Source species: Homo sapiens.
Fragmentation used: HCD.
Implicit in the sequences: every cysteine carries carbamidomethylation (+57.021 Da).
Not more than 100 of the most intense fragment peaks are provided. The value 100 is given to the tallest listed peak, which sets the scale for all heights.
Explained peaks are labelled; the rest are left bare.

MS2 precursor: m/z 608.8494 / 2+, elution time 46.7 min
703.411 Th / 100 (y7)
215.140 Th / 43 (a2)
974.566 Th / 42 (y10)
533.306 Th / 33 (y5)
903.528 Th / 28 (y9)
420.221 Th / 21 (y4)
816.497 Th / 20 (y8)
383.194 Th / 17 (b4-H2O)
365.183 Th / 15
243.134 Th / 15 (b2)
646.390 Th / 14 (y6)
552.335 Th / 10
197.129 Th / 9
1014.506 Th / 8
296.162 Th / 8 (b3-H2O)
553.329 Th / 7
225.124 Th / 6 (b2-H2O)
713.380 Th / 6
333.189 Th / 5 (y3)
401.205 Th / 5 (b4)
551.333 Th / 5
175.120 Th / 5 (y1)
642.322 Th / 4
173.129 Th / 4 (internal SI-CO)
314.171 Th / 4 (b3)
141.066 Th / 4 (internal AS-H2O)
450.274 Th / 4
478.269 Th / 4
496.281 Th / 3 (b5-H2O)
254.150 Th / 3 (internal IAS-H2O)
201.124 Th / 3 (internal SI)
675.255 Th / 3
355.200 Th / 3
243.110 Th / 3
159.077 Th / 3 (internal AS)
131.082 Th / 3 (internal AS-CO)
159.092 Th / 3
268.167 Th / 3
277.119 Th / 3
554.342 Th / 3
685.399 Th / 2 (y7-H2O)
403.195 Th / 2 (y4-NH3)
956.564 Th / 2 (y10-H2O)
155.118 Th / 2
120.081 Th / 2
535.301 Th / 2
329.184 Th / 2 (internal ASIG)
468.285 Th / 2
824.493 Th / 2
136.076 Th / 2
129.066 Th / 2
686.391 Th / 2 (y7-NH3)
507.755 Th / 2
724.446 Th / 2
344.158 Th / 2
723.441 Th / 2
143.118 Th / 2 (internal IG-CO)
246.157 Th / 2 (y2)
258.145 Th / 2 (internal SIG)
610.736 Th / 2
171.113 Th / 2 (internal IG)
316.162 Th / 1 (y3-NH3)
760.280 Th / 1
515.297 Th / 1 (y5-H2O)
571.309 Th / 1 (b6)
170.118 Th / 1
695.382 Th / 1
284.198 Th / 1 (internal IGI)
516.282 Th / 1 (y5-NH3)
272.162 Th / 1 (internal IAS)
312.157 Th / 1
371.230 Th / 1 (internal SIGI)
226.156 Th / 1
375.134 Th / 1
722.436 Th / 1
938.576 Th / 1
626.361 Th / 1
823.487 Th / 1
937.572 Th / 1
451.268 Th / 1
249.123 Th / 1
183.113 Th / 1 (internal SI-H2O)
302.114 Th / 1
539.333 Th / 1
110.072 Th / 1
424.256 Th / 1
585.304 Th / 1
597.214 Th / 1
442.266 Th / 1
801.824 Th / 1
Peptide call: EIASIGILSSAR (firm, 99%)
Mods: none
Formula: C52H93N15O18
Monoisotopic mass: 1215.6823 Da
Error: +1.6 ppm
Explained intensity: 75%
Bond coverage: 10 of 11
Source protein: ATPase PAAT (PAAT, Q9H8K7)
Organism: Homo sapiens
Neutral mass: 1215.684 Da